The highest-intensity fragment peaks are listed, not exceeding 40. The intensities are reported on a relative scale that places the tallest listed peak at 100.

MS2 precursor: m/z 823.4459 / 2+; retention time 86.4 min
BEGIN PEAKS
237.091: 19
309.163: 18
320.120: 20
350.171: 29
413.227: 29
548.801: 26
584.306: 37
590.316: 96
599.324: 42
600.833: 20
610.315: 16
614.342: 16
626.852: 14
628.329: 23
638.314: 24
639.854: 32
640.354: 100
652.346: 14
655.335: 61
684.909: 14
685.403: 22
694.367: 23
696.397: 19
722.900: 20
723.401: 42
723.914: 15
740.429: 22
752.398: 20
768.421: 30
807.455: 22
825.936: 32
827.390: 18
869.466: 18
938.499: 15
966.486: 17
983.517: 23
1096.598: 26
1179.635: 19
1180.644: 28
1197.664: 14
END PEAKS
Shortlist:
1. LQNLDALTNLTVLSM [0.99]
Elemental formula: C71H124N18O24S
Error: +1.0 ppm
Protein: Protein phosphatase 1 regulatory subunit 7 (PPP1R7, Q15435)
Protein positions: 223-237
Protein's organism: Homo sapiens
Measured neutral mass: 1644.877 Da
Termini: one end was not made by the enzyme
Assignments: 237.09 is y(2), 350.17 is y(3), 584.31 is b(5), 638.31 is b(6)-NH3, 655.34 is b(6), 740.43 is a(7), 768.42 is b(7), 869.47 is b(8), 966.49 is b(9)-NH3, 983.52 is b(9), 1096.60 is b(10), 1179.64 is b(11)-H2O, 1180.64 is b(11)-NH3, 1197.66 is b(11)

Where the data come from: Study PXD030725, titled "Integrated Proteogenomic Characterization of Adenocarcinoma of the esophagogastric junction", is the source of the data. The sample originates from Homo sapiens. Experimental condition: material: esophagogastric junction tissue. Peptides were generated by digestion with trypsin. Data acquired on autoflex.